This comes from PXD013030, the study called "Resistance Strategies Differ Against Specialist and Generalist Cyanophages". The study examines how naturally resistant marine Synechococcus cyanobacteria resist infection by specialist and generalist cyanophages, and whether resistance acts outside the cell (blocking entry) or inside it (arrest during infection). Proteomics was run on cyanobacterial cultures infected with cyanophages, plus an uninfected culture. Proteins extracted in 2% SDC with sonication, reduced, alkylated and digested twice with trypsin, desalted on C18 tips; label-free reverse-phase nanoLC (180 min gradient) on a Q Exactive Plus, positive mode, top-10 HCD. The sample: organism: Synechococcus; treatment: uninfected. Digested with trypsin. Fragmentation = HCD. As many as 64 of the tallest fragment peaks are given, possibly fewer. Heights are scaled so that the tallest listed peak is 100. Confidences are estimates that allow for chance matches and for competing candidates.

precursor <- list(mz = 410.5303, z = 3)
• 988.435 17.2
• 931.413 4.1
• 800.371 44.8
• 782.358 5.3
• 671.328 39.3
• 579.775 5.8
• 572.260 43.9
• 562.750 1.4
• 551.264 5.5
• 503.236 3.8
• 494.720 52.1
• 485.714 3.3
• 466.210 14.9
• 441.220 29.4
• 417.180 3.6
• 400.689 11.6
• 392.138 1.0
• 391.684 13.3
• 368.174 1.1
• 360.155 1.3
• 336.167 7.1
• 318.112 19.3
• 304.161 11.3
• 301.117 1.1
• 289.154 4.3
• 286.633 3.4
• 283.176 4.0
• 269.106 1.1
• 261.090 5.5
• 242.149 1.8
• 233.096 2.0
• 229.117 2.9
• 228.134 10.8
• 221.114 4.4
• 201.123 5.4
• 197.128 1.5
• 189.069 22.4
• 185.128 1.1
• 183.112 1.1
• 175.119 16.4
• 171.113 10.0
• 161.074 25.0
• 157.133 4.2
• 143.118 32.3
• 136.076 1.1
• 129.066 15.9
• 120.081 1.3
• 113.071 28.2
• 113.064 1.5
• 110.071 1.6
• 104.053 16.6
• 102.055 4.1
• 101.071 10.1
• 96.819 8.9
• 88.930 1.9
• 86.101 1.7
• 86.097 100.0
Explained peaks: 86.097 (imm L/I), 101.071 (a2), 102.055 (imm E), 104.053 (imm M), 110.071 (imm H), 129.066 (b2), 143.118 (int(GL-CO)), 161.074 (int(GM-CO)), 171.113 (int(GL)), 175.119 (y1), 189.069 (int(GM)), 201.123 (int(EV-CO)), 221.114 (y3++), 228.134 (int(GLG)), 229.117 (int(EV)), 233.096 (int(ME-CO)), 242.149 (b3), 261.090 (int(ME)), 269.106 (int(MH)), 286.633 (y4++), 304.161 (y2), 318.112 (int(GME)), 336.167 (y5++), 368.174 (int(VMH)), 391.684 (y6-H2O++), 400.689 (y6++), 417.180 (int(GMEV)), 441.220 (y3), 466.210 (y7++), 485.714 (y8-H2O++), 494.720 (y8++), 551.264 (y9++), 572.260 (y4), 579.775 (y10++), 671.328 (y5), 782.358 (y6-H2O), 800.371 (y6), 931.413 (y7), 988.435 (y8)
Candidates:
  AGLGMEVMHER - 0.99
Modifications: none
Monoisotopic mass: 1228.5693 Da
Precursor error: -0.2 ppm
Bond coverage: 10 of 10
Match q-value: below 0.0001